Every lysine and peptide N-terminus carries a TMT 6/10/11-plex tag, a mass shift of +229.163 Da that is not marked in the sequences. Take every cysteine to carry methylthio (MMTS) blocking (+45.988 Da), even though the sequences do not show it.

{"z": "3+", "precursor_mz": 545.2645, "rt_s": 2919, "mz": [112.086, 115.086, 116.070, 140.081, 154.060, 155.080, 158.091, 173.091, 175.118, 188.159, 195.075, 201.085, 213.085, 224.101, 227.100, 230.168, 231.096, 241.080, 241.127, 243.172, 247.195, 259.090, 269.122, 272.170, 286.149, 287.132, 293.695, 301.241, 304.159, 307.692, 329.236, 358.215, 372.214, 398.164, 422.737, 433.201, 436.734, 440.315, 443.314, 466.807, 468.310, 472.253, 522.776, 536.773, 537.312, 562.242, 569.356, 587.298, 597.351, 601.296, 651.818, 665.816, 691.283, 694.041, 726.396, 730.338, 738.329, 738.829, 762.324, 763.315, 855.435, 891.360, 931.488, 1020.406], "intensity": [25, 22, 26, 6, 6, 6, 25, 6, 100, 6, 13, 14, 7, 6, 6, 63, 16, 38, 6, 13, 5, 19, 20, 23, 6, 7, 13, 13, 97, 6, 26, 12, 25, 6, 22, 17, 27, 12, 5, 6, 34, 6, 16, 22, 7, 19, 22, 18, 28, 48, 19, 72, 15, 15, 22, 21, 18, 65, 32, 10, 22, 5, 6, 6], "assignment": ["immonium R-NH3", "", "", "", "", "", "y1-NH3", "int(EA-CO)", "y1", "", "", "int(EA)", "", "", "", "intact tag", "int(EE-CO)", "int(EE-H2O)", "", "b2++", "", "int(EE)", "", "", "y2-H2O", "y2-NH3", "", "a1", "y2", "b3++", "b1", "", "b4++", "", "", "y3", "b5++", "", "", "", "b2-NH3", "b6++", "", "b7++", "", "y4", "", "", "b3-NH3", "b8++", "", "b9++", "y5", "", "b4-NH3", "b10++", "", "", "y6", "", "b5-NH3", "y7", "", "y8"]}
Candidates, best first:
1) VREEEAEEEER (prob. 99%)
Mods: only the fixed ones
Monoisotopic mass: 1632.7794 Da
Mass error: -4.7 ppm
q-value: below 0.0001
Measured neutral mass: 1632.772 Da

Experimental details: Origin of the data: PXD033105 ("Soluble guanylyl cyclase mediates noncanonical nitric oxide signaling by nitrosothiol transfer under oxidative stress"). Species in the dataset: Mus musculus and Rattus norvegicus. The digesting enzyme was trypsin. Tandem mass spectra were obtained on Q Exactive HF.